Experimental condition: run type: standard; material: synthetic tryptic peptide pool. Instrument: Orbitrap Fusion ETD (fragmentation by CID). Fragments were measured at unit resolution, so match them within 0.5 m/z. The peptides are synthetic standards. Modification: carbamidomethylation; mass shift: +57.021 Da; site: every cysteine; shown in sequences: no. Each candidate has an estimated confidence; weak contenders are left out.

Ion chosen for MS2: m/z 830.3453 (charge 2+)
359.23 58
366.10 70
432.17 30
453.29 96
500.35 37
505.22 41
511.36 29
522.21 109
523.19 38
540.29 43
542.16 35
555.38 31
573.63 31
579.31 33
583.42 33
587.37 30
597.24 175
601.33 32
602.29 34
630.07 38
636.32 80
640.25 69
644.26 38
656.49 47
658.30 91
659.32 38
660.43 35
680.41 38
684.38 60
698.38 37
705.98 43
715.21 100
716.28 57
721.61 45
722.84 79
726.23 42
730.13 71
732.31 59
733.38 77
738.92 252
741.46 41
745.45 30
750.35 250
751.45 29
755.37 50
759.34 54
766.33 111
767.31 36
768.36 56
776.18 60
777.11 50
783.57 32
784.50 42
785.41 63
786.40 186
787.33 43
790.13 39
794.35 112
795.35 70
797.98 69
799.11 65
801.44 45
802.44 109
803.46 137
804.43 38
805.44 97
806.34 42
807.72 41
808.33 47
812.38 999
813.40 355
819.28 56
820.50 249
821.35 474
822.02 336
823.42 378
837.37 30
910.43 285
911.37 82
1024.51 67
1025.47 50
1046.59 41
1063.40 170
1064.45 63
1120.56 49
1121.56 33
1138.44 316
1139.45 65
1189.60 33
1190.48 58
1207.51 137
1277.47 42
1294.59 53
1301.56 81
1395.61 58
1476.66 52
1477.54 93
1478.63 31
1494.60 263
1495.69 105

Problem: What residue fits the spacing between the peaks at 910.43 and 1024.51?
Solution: A residue mass of 114.04, that of asparagine (N), matches the observed gap of 114.08.

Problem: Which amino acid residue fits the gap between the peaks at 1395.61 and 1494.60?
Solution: The observed gap, 98.99, agrees with the residue mass of valine (V), 99.07.

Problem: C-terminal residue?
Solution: Methionine [M].

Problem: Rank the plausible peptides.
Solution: TQEYNNSPEGSSTVM(ox) 99%

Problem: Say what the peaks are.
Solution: {"b3": 359.23, "y3": 366.10, "y4": 453.29, "b4-NH3": 505.22, "b4": 522.21, "y5": 540.29, "y6-H2O": 579.31, "y6": 597.24, "b5": 636.32, "y7": 726.23, "b6-H2O": 732.31, "b6-NH3": 733.38, "b6": 750.35, "b6 13C": 751.45, "y8-H2O": 805.44, "y8-H2O 13C": 806.34, "b7-H2O": 819.28, "prec-H2O++": 821.35, "y8": 823.42, "b7": 837.37, "y9": 910.43, "y9 13C": 911.37, "y10": 1024.51, "y10 13C": 1025.47, "b9": 1063.40, "b9 13C": 1064.45, "y11": 1138.44, "y11 13C": 1139.45, "b11-NH3": 1190.48, "b11": 1207.51, "b12-NH3": 1277.47, "b12": 1294.59, "y12": 1301.56, "b13": 1395.61, "b14-H2O": 1476.66, "b14-NH3": 1477.54, "b14-NH3 13C": 1478.63, "b14": 1494.60, "b14 13C": 1495.69}